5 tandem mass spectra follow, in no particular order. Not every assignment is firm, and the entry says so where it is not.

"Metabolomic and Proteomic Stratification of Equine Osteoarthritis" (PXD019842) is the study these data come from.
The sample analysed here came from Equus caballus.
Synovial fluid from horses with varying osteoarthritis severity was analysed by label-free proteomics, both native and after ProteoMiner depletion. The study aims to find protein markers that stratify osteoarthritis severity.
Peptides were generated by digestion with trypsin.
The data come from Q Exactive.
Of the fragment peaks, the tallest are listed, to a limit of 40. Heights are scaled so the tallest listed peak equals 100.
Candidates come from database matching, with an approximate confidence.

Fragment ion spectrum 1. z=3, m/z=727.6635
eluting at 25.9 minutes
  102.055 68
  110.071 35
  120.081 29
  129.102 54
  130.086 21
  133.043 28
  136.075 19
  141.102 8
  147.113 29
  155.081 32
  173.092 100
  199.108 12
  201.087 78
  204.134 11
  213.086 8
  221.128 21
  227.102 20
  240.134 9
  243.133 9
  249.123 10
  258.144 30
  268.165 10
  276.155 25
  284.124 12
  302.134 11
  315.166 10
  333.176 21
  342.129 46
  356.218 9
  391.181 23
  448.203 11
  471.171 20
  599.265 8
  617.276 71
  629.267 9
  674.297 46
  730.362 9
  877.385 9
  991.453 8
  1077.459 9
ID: not identified

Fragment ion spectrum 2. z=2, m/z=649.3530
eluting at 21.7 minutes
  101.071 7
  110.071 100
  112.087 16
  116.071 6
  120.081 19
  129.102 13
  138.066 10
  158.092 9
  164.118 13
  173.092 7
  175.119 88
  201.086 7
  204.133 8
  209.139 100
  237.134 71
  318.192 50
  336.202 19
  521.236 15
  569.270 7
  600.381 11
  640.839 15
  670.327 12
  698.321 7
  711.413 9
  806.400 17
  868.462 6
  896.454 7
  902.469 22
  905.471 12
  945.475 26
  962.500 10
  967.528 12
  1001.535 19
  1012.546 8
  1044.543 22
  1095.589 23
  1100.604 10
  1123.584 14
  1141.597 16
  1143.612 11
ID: HVVPNEVVVQR + a sodium ion in place of a proton (+21.982 Da) (site open)
P(correct): 0.90
Fragment assignments: [(101.071, "Imm-Q"), (110.071, "Imm-H"), (112.087, "Imm-R-NH3"), (158.092, "y1-NH3"), (175.119, "y1"), (209.139, "a2"), (237.134, "b2"), (318.192, "b3-H2O"), (336.202, "b3"), (600.381, "y5"), (640.839, "precursor-NH3 2+"), (670.327, "a6"), (698.321, "b6"), (868.462, "a8"), (896.454, "b8"), (945.475, "y8-NH3"), (962.500, "y8"), (1044.543, "y9-NH3"), (1095.589, "a10"), (1123.584, "b10"), (1143.612, "y10-NH3")]

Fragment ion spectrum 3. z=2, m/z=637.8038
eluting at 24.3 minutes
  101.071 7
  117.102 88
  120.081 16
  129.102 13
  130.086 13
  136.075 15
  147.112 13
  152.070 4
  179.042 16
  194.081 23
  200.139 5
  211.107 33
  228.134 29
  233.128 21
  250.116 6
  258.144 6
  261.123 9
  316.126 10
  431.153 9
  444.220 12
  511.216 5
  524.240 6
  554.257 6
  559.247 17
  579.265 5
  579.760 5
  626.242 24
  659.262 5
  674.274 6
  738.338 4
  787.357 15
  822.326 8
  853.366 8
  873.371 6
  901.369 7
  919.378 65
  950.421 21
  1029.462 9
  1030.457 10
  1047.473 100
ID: VQPYLDDFQK with a sodium ion in place of a proton (+21.982 Da); the site is not settled
P(correct): 0.90
Organism: Equus caballus
Fragment assignments: [(101.071, "Imm-Q"), (120.081, "Imm-F"), (129.102, "y1-H2O"), (130.086, "y1-NH3"), (136.075, "Imm-Y"), (147.112, "y1"), (200.139, "a2"), (211.107, "b2-NH3"), (228.134, "b2"), (233.128, "internal PY-CO"), (258.144, "y2-NH3"), (261.123, "internal PY"), (524.240, "y8 2+"), (559.247, "y4"), (579.265, "y9-H2O 2+"), (579.760, "y9-NH3 2+"), (626.242, "internal PYLDD[Cation:Na]"), (674.274, "y5"), (787.357, "y6"), (853.366, "b7"), (950.421, "y7"), (1029.462, "y8-H2O"), (1030.457, "y8-H2O isotope"), (1047.473, "y8")]

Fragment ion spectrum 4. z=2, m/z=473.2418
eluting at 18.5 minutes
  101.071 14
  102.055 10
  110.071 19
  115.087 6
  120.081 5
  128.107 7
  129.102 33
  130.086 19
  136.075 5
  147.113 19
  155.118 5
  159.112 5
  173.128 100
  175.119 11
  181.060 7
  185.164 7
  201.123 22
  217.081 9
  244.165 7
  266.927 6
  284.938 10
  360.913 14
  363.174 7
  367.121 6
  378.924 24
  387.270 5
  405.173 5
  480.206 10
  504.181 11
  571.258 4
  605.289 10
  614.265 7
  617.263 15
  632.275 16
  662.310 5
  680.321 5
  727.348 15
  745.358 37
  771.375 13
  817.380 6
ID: TVIGPDGHK plus a sodium ion in place of a proton (+21.982 Da), site not determined
P(correct): 0.90
Fragment assignments: [(110.071, "Imm-H"), (129.102, "y1-H2O"), (130.086, "y1-NH3"), (147.113, "y1"), (173.128, "a2"), (201.123, "b2"), (405.173, "internal IGPD[Cation:Na]"), (605.289, "b6"), (614.265, "y6-H2O"), (632.275, "y6"), (662.310, "b7"), (727.348, "y7-H2O"), (745.358, "y7")]

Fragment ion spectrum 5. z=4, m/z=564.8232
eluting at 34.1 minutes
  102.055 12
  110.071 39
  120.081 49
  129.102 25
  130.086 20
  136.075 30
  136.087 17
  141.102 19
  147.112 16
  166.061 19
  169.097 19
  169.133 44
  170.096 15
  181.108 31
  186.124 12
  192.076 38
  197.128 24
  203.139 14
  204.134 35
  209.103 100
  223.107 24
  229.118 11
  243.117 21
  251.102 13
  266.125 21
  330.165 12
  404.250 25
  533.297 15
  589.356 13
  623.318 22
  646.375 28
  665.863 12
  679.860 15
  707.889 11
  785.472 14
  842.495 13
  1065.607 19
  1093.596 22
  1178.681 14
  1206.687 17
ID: AHPALE[Carbamidomethyl]DLRQGLLPVLESLK
P(correct): 0.10
Next best: AHPALEDLRQGLLPVLE[Carbamidomethyl]SLK (0.10); AHPALED[Carbamidomethyl]LRQGLLPVLESLK (0.05); another sequence or form (0.75)
Localization is not certain.
Fragment assignments for the leading candidate: [(102.055, "Imm-E"), (110.071, "Imm-H"), (129.102, "y1-H2O"), (130.086, "y1-NH3"), (147.112, "y1"), (181.108, "a2"), (209.103, "b2"), (330.165, "internal LES"), (589.356, "y5"), (623.318, "b11 2+"), (679.860, "b12 2+"), (785.472, "y7")]